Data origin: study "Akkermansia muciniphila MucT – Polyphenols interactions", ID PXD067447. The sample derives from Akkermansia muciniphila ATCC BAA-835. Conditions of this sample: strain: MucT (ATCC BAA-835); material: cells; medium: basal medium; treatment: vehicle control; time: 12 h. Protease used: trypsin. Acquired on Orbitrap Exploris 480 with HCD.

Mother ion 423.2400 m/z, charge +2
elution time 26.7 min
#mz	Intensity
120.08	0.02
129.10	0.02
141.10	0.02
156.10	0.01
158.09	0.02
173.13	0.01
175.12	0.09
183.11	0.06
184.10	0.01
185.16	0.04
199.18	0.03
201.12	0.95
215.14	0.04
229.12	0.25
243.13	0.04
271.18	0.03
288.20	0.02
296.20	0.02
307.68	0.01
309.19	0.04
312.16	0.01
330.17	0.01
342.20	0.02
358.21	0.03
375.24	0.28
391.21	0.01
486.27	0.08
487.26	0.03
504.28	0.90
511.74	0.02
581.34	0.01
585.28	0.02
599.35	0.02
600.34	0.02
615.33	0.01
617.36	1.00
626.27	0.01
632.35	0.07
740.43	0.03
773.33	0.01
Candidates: {"DLIESIR": "99%"}
PTMs: none
Elemental formula: C36H64N10O13
Error: +0.0 ppm
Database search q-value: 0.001
Protein's organism: Akkermansia muciniphila
Order taken from the database: D1-L2
Fragment assignments:
y1-NH3 158.09
y1 175.12
a2 201.12
internal IE-CO 215.14
b2 229.12
internal IE 243.13
y2-NH3 271.18
y2 288.20
y5++ 309.19
internal IES-H2O 312.16
internal IES 330.17
b3 342.20
y3-NH3 358.21
y3 375.24
y4-H2O 486.27
y4 504.28
y5-H2O 599.35
y5-NH3 600.34
y5 617.36